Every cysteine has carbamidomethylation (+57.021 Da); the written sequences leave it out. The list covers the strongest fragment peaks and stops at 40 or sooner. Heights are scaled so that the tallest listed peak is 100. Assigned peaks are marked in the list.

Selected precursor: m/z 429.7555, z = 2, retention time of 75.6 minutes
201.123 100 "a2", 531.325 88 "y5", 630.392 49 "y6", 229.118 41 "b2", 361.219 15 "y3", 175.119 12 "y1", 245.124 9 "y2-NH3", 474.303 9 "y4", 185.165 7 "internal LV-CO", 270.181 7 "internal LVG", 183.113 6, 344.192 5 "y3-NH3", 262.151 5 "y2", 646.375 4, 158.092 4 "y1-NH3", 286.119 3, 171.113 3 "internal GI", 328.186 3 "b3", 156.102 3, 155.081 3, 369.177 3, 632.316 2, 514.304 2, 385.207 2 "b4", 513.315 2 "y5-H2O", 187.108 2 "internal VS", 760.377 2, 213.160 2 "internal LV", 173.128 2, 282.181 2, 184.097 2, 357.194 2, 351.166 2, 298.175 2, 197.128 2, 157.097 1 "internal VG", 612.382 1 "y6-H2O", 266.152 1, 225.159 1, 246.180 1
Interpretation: DLVGIVSR
Confidence in the match: 99%
Other possibilities: n/a
Mods: none
Chemical formula: C37H67N11O12
Calculated mass: 857.4971 Da
Intensity explained: 89%
Cleavages seen: 6 of 7
Protein: Efflux transporter, RND family, MFP subunit (SPO1497, Q5LTB7)
Position in protein: 284-291
Organism: Ruegeria pomeroyi
Neutral mass: 857.496 Da
Order not fixed by the main ion series: D1-L2

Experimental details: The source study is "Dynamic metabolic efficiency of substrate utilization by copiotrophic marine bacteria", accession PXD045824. Species listed for the study: Alteromonas macleodii and Ruegeria pomeroyi DSS-3. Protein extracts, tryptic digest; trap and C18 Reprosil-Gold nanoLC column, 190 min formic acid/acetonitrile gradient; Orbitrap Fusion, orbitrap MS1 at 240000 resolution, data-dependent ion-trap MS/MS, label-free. Sample details: strain: DSS-3; material: cells; medium: acetate. Protein cleavage by trypsin. Acquisition was done on Orbitrap Fusion.